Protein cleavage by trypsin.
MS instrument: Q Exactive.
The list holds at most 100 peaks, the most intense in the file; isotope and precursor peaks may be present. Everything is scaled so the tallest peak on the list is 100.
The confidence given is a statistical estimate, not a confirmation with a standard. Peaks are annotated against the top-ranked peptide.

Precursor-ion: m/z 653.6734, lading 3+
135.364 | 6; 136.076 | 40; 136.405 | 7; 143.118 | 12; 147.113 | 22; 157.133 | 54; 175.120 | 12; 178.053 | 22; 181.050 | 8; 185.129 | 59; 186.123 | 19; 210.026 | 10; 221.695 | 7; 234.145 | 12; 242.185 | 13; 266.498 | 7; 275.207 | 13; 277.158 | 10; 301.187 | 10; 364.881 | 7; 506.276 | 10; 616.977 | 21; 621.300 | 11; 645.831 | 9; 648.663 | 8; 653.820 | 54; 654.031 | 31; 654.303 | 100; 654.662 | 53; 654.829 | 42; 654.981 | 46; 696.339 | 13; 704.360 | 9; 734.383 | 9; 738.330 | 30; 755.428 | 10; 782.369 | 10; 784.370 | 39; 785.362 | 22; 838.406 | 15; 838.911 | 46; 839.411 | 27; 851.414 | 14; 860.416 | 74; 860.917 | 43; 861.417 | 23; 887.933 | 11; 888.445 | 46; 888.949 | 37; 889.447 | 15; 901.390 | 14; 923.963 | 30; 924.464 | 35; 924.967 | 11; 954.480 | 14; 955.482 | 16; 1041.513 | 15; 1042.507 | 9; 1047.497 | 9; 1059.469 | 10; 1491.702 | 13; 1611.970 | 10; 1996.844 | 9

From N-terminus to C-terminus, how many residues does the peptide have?
It has 18 residues.

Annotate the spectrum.
147.11: y1 | 275.21: y2 | 506.28: y4 | 621.30: y5 | 784.37: y6 | 954.48: y8 | 1041.51: y9 | 838.41: y15++ | 887.93: y16++ | 185.13: b2 | 755.43: b8 | 157.13: a2 | 136.08: imm(Y) | 955.48: y8 13C

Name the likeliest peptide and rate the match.
LAVGKTGQYSGIYDC(cam)AKK, 0.99

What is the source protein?
Mitochondrial adenyl nucleotide antiporter SLC25A24 (SLC25A24, Q6NUK1, Homo sapiens), residues 316 to 333.

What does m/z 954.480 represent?
That peak, m/z 954.480, is y8: the last 8 residues (GIYDCAKK), charge 1+.

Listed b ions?
b2 and b8.